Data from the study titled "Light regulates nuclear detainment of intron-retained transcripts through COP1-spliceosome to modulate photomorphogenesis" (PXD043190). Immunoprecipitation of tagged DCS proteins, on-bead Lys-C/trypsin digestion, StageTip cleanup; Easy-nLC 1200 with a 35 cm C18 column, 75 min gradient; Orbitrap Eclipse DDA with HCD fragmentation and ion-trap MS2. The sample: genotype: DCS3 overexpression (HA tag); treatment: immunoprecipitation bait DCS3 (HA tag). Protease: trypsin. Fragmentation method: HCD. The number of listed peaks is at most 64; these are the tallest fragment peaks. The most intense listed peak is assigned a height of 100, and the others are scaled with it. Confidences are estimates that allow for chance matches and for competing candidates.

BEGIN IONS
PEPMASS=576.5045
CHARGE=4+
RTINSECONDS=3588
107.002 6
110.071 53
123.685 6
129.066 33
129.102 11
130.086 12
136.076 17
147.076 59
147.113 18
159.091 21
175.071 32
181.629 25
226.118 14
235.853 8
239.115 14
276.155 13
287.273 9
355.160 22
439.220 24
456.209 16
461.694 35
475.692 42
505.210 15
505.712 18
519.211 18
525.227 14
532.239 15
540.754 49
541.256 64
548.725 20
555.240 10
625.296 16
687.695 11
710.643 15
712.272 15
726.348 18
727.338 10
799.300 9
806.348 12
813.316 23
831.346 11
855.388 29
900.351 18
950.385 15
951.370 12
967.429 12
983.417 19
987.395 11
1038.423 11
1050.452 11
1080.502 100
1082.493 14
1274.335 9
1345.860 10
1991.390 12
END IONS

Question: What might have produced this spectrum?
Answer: SSSGEHWDTHVPQETWYEK 99%

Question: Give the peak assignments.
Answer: 147.11 [y(1)] | 276.16 [y(2)] | 439.22 [y(3)] | 625.30 [y(4)] | 726.35 [y(5)] | 855.39 [y(6)] | 1080.50 [y(8)] | 540.75 [y(8)(2+)] | 175.07 [b(2)] | 129.10 [y(1)-18] | 130.09 [y(1)-17] | 355.16 [y(5)-17(2+)] | 532.24 [y(8)-17(2+)] | 831.35 [b(15)-17(2+)] | 147.08 [a(2)] | 226.12 [PQ internal] | 239.12 [TH internal] | 456.21 [PQET internal] | 110.07 [Imm-H] | 136.08 [Imm-Y] | 159.09 [Imm-W] | 541.26 [y(8)(2+) isotope]

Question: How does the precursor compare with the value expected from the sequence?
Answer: Using the theoretical m/z of 576.5054, one obtains an error of -1.6 ppm.

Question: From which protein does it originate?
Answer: Protein LIKE EARLY STARVATION, chloroplastic (LESV, Q5EAH9), residues 534 to 552; it is shared, with other genes numbering 3.

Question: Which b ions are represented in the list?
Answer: b2.

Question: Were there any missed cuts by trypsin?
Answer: There are none.